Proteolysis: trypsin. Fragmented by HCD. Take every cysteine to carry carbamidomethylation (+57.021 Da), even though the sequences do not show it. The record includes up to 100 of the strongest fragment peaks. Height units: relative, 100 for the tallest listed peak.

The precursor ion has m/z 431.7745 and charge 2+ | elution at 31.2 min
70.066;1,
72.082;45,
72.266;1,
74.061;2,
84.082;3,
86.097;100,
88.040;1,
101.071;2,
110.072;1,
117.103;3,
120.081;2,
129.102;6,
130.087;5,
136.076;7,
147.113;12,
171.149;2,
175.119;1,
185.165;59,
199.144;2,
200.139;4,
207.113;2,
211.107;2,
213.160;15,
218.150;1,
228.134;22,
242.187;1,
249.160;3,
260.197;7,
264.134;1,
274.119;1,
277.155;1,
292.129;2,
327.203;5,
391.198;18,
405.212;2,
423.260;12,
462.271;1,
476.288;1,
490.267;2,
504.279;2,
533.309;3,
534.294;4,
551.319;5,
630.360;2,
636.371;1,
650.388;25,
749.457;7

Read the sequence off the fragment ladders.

From precursor m/z 431.7745 and charge 2+, the neutral mass comes to 861.534 Da.

For the y series, read from the C-terminus and start from water plus a proton (19.018):
y1 147.113: +128.095 = K
y2 260.197: +113.084 = L/I
y3 423.260: +163.063 = Y
y4 551.319: +128.059 = Q
y5 650.388: +99.069 = V
y6 749.457: +99.069 = V
Delta mass, final y ion to intact peptide (MH+): 113.08 = L/I

Sequence matched: LVVQYIK (theoretical mass 861.532 Da). Note that the steps do not separate L from I.

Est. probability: 99%
Peak labels: 72.082 -> immonium V, 84.082 -> immonium K-17, 86.097 -> immonium L/I, 101.071 -> immonium Q, 129.102 -> y1-18, 130.087 -> y1-17, 136.076 -> immonium Y, 147.113 -> y1, 171.149 -> internal VV-28, 185.165 -> a2, 199.144 -> internal VV, 200.139 -> internal VQ-28, 213.160 -> b2, 228.134 -> internal VQ, 242.187 -> y2-18, 249.160 -> internal YI-28, 260.197 -> y2, 264.134 -> internal QY-28, 277.155 -> internal YI, 292.129 -> internal QY, 327.203 -> internal VVQ, 391.198 -> internal VQY, 405.212 -> internal QYI, 423.260 -> y3, 490.267 -> internal VVQY, 504.279 -> internal VQYI, 533.309 -> y4-18, 534.294 -> y4-17, 551.319 -> y4, 650.388 -> y5, 749.457 -> y6